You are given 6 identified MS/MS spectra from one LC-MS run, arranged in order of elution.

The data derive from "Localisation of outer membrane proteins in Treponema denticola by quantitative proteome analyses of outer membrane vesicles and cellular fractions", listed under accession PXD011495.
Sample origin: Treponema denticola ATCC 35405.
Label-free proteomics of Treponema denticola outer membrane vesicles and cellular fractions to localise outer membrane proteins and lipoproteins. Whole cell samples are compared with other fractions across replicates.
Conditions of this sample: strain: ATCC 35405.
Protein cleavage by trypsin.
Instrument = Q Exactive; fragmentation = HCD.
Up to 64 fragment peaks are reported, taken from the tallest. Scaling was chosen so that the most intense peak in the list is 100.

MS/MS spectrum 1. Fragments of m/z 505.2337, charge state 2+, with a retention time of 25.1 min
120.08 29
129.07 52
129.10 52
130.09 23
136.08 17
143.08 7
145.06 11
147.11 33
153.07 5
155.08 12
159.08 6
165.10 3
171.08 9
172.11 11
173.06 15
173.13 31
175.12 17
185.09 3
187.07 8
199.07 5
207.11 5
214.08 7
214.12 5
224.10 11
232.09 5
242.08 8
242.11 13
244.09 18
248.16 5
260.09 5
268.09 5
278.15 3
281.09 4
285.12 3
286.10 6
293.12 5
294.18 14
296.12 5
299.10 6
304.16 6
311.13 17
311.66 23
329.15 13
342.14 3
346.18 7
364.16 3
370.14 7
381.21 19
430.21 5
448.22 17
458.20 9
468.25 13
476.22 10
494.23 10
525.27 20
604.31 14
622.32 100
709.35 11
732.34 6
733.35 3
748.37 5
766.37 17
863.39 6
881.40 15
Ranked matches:
1) GADGSPGSSFK - 99%
Molecular formula: C42H64N12O17; Intensity explained: 72%; Taxon: Treponema denticola
Peak labels:
| m/z | ion |
|---|---|
| 120.08 | immonium F |
| 129.07 | b2 |
| 129.10 | y1-H2O |
| 130.09 | y1-NH3 |
| 145.06 | int(GS) |
| 147.11 | y1 |
| 155.08 | int(PG) |
| 159.08 | int(AD-CO) |
| 173.06 | int(DG) |
| 185.09 | int(SP) |
| 187.07 | int(AD) |
| 214.08 | int(GSS-H2O) |
| 224.10 | int(GSP-H2O) |
| 232.09 | int(GSS) |
| 242.08 | int(DGS-H2O) |
| 242.11 | int(GSP) |
| 244.09 | b3 |
| 260.09 | int(DGS) |
| 294.18 | y2 |
| 311.66 | y6 2+ |
| 329.15 | int(SPGS) |
| 346.18 | y7-H2O 2+ |
| 370.14 | b5-H2O |
| 381.21 | y3 |
| 468.25 | y4 |
| 476.22 | int(PGSSF) |
| 525.27 | y5 |
| 604.31 | y6-H2O |
| 622.32 | y6 |
| 709.35 | y7 |
| 748.37 | y8-H2O |
| 766.37 | y8 |
| 863.39 | y9-H2O |
| 881.40 | y9 |

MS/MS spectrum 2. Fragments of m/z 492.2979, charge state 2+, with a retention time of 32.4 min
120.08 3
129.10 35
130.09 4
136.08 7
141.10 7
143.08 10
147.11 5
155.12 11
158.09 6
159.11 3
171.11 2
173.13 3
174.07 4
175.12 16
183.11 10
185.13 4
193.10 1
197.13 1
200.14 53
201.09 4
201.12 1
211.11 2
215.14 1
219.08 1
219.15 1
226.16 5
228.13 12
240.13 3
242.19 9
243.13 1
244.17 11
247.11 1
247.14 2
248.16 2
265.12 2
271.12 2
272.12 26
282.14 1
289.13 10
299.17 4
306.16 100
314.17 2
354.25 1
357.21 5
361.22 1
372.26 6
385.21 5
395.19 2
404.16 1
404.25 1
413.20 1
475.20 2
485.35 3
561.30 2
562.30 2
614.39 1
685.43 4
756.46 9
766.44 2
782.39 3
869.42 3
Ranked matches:
1) NIAAEIKPK - 99%
Molecular formula: C44H78N12O13; Intensity explained: 43%; Taxon: Treponema denticola
Peak labels:
| m/z | ion |
|---|---|
| 129.10 | y1-H2O |
| 130.09 | y1-NH3 |
| 147.11 | y1 |
| 200.14 | a2 |
| 211.11 | b2-NH3 |
| 226.16 | y2-H2O |
| 228.13 | b2 |
| 244.17 | y2 |
| 272.12 | int(AAE) |
| 282.14 | b3-NH3 |
| 299.17 | b3 |
| 314.17 | int(AEI) |
| 354.25 | y3-H2O |
| 372.26 | y3 |
| 385.21 | int(IAAE) |
| 485.35 | y4 |
| 614.39 | y5 |
| 685.43 | y6 |
| 756.46 | y7 |

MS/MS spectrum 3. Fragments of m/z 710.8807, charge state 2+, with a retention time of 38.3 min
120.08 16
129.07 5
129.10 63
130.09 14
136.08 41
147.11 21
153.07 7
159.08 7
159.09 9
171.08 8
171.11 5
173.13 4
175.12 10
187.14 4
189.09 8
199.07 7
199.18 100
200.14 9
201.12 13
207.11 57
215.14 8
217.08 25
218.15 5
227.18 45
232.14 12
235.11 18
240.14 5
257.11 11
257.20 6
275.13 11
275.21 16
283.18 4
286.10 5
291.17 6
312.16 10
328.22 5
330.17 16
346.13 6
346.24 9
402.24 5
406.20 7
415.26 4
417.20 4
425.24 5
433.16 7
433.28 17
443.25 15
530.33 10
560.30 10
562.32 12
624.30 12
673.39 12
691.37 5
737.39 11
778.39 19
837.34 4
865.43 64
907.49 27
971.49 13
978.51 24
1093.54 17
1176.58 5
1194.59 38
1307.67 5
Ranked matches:
1) LLTDISSEESAKK - 99%
Molecular formula: C60H105N15O24; Intensity explained: 63%; Taxon: Treponema denticola
Peak labels:
| m/z | ion |
|---|---|
| 129.10 | y1-H2O |
| 130.09 | y1-NH3 |
| 147.11 | y1 |
| 159.08 | int(SA) |
| 173.13 | int(IS-CO) |
| 187.14 | int(LT-CO) |
| 189.09 | int(TD-CO) |
| 199.07 | int(TD-H2O) |
| 199.18 | a2 |
| 200.14 | int(AK) |
| 201.12 | int(IS) |
| 215.14 | int(LT) |
| 217.08 | int(TD) |
| 227.18 | b2 |
| 257.20 | y2-H2O |
| 275.21 | y2 |
| 312.16 | int(LTD-H2O) |
| 328.22 | b3 |
| 330.17 | int(LTD) |
| 346.13 | int(SEE) |
| 346.24 | y3 |
| 425.24 | b4-H2O |
| 433.28 | y4 |
| 443.25 | b4 |
| 562.32 | y5 |
| 691.37 | y6 |
| 778.39 | y7 |
| 865.43 | y8 |
| 978.51 | y9 |
| 1093.54 | y10 |
| 1176.58 | y11-H2O |
| 1194.59 | y11 |
| 1307.67 | y12 |

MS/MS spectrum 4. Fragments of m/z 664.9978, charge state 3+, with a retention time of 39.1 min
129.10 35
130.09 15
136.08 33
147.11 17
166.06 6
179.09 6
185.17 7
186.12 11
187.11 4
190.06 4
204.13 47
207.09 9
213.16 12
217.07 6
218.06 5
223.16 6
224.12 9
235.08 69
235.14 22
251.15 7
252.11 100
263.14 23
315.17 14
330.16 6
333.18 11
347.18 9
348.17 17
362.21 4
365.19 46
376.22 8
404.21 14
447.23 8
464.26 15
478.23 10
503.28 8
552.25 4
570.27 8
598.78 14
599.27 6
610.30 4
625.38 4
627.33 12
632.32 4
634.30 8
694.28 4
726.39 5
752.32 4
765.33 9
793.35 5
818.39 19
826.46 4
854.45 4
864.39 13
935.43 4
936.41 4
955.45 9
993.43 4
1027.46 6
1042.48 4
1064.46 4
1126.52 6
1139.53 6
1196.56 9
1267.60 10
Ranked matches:
1) NHLVYVAGPSHGEEVAEGK - 99%
Molecular formula: C87H133N25O29; Intensity explained: 85%; Taxon: Treponema denticola
Peak labels:
| m/z | ion |
|---|---|
| 129.10 | y1-H2O |
| 130.09 | y1-NH3 |
| 136.08 | immonium Y |
| 147.11 | y1 |
| 185.17 | int(LV-CO) |
| 186.12 | y2-H2O |
| 187.11 | y2-NH3 |
| 204.13 | y2 |
| 213.16 | int(LV) |
| 223.16 | int(HL-CO) |
| 224.12 | a2 |
| 235.08 | b2-NH3 |
| 235.14 | int(VY-CO) |
| 251.15 | int(HL) |
| 252.11 | b2 |
| 263.14 | int(VY) |
| 315.17 | y3-H2O |
| 333.18 | y3 |
| 347.18 | b3-H2O |
| 348.17 | b3-NH3 |
| 362.21 | int(VYV) |
| 365.19 | b3 |
| 376.22 | int(LVY) |
| 404.21 | y4 |
| 447.23 | b4-NH3 |
| 464.26 | b4 |
| 478.23 | y9 2+ |
| 503.28 | y5 |
| 570.27 | y11 2+ |
| 598.78 | y12 2+ |
| 610.30 | b5-NH3 |
| 627.33 | b5 |
| 632.32 | y6 |
| 634.30 | y13 2+ |
| 726.39 | b6 |
| 818.39 | y8 |
| 826.46 | a8 |
| 854.45 | b8 |
| 955.45 | y9 |
| 1042.48 | y10 |
| 1139.53 | y11 |
| 1196.56 | y12 |
| 1267.60 | y13 |

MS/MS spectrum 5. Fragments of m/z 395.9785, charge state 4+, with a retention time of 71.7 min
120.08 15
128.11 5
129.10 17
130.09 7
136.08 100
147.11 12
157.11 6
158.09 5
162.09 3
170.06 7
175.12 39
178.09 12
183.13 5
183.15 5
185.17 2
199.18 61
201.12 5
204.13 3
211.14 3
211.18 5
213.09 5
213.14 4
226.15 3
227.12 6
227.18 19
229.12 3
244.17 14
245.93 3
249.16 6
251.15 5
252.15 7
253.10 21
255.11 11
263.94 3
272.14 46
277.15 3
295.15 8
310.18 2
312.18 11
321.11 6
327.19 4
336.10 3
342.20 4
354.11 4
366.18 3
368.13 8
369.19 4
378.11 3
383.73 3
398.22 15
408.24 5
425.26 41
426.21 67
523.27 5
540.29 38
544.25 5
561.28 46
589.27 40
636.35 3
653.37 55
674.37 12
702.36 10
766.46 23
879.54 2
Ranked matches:
1) RDPGYLIILDIHR - 99%
Molecular formula: C72H117N21O19; Intensity explained: 79%; Taxon: Treponema denticola
Peak labels:
| m/z | ion |
|---|---|
| 136.08 | immonium Y |
| 157.11 | y1-H2O |
| 158.09 | y1-NH3 |
| 175.12 | y1 |
| 199.18 | int(LI-CO) |
| 201.12 | int(LD-CO) |
| 213.09 | int(DP) |
| 213.14 | y3 2+ |
| 227.18 | int(LI) |
| 229.12 | int(LD) |
| 249.16 | int(YL-CO) |
| 251.15 | int(IH) |
| 255.11 | b2-NH3 |
| 272.14 | b2 |
| 277.15 | int(YL) |
| 295.15 | y2-NH3 |
| 312.18 | y2 |
| 327.19 | y5 2+ |
| 342.20 | int(ILD) |
| 366.18 | int(DIH) |
| 369.19 | b3 |
| 383.73 | y6 2+ |
| 398.22 | a4 |
| 408.24 | y3-NH3 |
| 425.26 | y3 |
| 426.21 | b4 |
| 523.27 | y4-NH3 |
| 540.29 | y4 |
| 561.28 | a5 |
| 589.27 | b5 |
| 636.35 | y5-NH3 |
| 653.37 | y5 |
| 674.37 | a6 |
| 702.36 | b6 |
| 766.46 | y6 |
| 879.54 | y7 |

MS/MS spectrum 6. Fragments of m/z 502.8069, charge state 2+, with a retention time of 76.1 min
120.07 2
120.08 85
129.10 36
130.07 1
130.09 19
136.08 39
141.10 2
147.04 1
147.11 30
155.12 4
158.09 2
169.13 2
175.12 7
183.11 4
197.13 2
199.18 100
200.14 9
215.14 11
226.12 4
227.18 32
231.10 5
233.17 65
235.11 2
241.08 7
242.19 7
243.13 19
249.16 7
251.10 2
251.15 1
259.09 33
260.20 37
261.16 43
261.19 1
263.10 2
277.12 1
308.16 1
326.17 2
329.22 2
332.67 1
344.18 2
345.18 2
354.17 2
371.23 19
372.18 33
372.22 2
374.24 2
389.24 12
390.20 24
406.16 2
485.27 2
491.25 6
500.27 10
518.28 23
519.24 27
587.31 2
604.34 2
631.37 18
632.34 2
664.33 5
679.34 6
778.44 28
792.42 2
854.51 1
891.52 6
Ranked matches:
1) LLFIEEIK - 99%
Molecular formula: C49H81N9O13; Intensity explained: 81%; Taxon: Treponema denticola
Peak labels:
| m/z | ion |
|---|---|
| 120.08 | immonium F |
| 129.10 | y1-H2O |
| 130.09 | y1-NH3 |
| 147.11 | y1 |
| 199.18 | a2 |
| 215.14 | int(IE-CO) |
| 227.18 | b2 |
| 231.10 | int(EE-CO) |
| 233.17 | int(LF-CO) |
| 241.08 | int(EE-H2O) |
| 242.19 | y2-H2O |
| 243.13 | int(IE) |
| 259.09 | int(EE) |
| 260.20 | y2 |
| 261.16 | int(LF) |
| 354.17 | int(IEE-H2O) |
| 371.23 | y3-H2O |
| 372.18 | int(IEE) |
| 374.24 | b3 |
| 389.24 | y3 |
| 390.20 | int(FIE) |
| 500.27 | y4-H2O |
| 518.28 | y4 |
| 631.37 | y5 |
| 778.44 | y6 |
| 891.52 | y7 |